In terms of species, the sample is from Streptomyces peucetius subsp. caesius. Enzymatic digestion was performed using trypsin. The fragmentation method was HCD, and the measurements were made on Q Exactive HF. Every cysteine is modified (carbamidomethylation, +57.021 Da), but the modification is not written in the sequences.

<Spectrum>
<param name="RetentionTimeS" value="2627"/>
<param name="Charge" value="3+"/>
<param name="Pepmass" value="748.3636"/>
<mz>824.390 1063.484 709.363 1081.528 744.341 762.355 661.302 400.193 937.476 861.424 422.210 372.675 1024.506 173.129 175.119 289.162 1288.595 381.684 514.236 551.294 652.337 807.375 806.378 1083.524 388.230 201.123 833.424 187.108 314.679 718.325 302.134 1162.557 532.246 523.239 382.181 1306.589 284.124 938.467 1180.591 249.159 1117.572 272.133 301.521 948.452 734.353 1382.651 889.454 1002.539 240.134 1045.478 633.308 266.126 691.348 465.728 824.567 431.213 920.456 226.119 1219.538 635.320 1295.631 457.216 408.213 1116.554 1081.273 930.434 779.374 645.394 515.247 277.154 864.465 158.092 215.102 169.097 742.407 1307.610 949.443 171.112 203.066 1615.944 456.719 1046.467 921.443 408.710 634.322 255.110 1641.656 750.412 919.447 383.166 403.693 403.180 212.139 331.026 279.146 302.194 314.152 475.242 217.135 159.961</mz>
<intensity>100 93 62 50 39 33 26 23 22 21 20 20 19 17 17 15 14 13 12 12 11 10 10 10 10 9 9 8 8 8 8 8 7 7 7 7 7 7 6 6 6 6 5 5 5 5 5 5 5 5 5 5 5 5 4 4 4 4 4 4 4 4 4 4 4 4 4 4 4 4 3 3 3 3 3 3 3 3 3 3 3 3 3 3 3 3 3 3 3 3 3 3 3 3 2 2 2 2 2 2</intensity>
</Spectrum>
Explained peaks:
y1-NH3 158.092
internal-VS-H2O 169.097
internal-TV-CO 173.129
y1 175.119
internal-VS 187.108
internal-TV 201.123
internal-SD 203.066
internal-DV 215.102
y2-NH3 272.133
internal-VSD-H2O 284.124
y2 289.162
internal-VSD 302.134
b8-H2O 2+ 372.675
b8 2+ 381.684
b4-H2O 382.181
b4-NH3 383.166
y3 388.230
b4 400.193
internal-TVSD 403.180
y7-H2O 2+ 403.693
b9-H2O 2+ 422.210
b9 2+ 431.213
b5 457.216
b10-H2O 2+ 465.728
b6 514.236
b11-H2O 2+ 523.239
b11 2+ 532.246
y4 551.294
a7 633.308
y5-H2O 634.322
y5-NH3 635.320
y5 652.337
b7 661.302
y6-H2O 691.348
y6 709.363
b8-H2O 744.341
b8 762.355
y7-H2O 806.378
y7-NH3 807.375
y7 824.390
a9 833.424
b9 861.424
y8-NH3 920.456
b10-H2O 930.434
y8 937.476
b10 948.452
y9 1024.506
b11-H2O 1045.478
b11-NH3 1046.467
b11 1063.484
y10 1081.528
b12 1162.557
y11 1180.591
b14-H2O 1288.595
y12 1295.631
b14 1306.589
y13 1382.651
Possible sequences:
* RGADGGFTVSDVGSLN[+0.9840]GTYVNR: high
Modified residues: deamidation on N16
Formula: C94H147N29O35
Theoretical neutral mass: 2242.0614 Da
Bond coverage: 18 of 21
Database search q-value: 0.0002
Protein match: FHA domain-containing protein (OGH68_05580, A0ABY6IL14)
Position in protein: 260-281
Organism: Streptomyces peucetius
Measured neutral mass: 2242.069 Da
Order taken from the database: R1-D4